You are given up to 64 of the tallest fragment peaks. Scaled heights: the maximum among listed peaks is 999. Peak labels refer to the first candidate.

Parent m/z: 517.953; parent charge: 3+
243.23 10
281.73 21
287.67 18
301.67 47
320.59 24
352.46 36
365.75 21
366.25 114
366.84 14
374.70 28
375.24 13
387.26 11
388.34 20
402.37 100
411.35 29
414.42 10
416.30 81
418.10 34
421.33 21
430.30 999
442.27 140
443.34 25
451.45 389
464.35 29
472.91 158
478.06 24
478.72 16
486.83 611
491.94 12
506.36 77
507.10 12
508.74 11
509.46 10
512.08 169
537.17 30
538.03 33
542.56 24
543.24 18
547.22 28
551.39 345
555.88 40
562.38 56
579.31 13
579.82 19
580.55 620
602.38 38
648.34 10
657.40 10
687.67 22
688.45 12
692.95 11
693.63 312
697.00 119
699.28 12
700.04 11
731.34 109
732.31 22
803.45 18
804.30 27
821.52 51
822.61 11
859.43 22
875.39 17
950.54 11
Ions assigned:
y1 451.45
y2 580.55
y3 693.63
y4 821.52
y4++ 411.35
y6++ 555.88
b1 442.27
b2 602.38
b2++ 301.67
b3 731.34
b3++ 366.25
b4 859.43
b4++ 430.30
b5++ 486.83
b6++ 551.39
y2-H2O 562.38
y4-H2O++ 402.37
precursor-H2O+++ 512.08
b1 isotope 443.34
b3 isotope 732.31
y4 isotope 822.61
Best hit: [TMTpro]-HC[Carbamidomethyl]EQLEK[TMTpro]
Chance of being right: 99%
Could also be: none found
Modifications: a TMTpro tag on the N-terminus, carbamidomethylation on C2 and a TMTpro tag on K7
Matched intensity: 79%
Bonds covered: 6 of 6
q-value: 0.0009
Source protein: Cytochrome b-c1 complex subunit 6, mitochondrial (Uqcrh, P99028)
Organism: Mus musculus
Neutral mass: 1550.837 Da
Stretches of unproven order: none

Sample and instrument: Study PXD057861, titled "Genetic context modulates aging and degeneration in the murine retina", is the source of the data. Sample source (organism): Mus musculus. Sample details: material: retina; mixed conditions: nine mouse strains at 4, 12 and 18 months, both sexes, plus pooled carrier channel. Proteins were cut into peptides with trypsin. The fragmentation method was CID, and the measurements were made on Orbitrap Eclipse. The fragment scans are low resolution (about ±0.5 m/z).